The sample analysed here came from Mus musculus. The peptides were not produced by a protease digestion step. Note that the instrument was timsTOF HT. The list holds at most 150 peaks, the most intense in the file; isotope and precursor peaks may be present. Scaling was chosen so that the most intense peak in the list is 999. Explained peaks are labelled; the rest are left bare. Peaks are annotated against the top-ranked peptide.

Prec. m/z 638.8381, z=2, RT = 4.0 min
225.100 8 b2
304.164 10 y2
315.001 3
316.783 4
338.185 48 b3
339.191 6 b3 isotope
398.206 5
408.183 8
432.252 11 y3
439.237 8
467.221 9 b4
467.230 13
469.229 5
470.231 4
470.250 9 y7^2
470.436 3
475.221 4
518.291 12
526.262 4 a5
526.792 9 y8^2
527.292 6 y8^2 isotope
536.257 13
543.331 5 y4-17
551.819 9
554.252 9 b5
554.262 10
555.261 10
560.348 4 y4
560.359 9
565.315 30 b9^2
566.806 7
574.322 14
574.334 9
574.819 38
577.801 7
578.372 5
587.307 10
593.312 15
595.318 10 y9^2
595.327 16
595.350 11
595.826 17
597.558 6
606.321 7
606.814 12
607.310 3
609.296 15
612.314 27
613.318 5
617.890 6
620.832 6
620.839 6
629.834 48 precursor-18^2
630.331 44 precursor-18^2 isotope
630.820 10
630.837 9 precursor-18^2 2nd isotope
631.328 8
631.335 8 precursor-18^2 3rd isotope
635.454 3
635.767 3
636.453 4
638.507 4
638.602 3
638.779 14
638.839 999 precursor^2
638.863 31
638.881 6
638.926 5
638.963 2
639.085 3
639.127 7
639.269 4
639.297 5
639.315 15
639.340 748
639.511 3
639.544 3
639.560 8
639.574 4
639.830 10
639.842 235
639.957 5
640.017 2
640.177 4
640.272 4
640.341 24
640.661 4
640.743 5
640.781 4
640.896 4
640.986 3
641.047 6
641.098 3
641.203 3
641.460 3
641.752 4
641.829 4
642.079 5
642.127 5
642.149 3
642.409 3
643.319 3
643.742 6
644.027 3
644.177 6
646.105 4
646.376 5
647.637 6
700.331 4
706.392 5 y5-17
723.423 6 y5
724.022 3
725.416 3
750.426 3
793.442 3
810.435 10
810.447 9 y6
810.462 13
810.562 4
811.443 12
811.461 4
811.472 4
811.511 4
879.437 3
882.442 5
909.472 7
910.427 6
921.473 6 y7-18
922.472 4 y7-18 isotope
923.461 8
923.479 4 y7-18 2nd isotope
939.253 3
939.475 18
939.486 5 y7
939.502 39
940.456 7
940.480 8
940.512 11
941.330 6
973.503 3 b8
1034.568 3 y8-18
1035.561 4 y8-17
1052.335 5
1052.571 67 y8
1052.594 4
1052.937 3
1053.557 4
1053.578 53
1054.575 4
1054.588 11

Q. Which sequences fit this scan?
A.
1. SHLESYKKRE	0.99

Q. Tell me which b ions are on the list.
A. b2, b3, b4, b5, b8 and b9.

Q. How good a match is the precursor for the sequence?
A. theoretical_mz=638.8359; error=+3.5 ppm.